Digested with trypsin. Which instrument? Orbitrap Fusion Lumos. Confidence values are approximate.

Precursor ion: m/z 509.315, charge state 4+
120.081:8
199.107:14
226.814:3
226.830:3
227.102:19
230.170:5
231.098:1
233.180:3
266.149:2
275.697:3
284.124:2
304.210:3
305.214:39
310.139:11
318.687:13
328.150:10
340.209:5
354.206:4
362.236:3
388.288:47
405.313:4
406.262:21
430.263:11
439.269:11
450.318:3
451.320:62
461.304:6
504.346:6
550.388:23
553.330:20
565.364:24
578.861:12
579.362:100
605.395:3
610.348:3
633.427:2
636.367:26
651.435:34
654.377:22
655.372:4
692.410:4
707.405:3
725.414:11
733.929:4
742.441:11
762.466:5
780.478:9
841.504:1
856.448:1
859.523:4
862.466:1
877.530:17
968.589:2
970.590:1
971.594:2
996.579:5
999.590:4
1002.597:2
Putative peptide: (+304.21)-TFTAK(+304.21)PETVK(+304.21)
Certainty: 0.99
Competing matches: none found
Formula: C75[13C]21H159N15[15N]6O25
Calculated monoisotopic mass: 2033.2343 Da
Precursor neutral mass: 2033.231 Da
Annotated peaks: 451.320 y1; 550.388 y2; 275.697 y2^2; 651.435 y3; 780.478 y4; 877.530 y5; 439.269 y5^2; 406.262 b1; 553.330 b2; 654.377 b3; 725.414 b4; 579.362 b5^2; 692.410 b7^2; 633.427 y3-H2O; 762.466 y4-H2O; 859.523 y5-H2O; 430.263 y5-H2O^2; 636.367 b3-H2O; 707.405 b4-H2O; 733.929 b8-H2O^2; 199.107 PE-CO internal; 227.102 PE internal; 231.098 ET internal; 310.139 PET-H2O internal; 328.150 PET internal; 504.346 AK(+304.21) internal; 605.395 TAK(+304.21) internal; 120.081 imm. F; 305.214 tag ion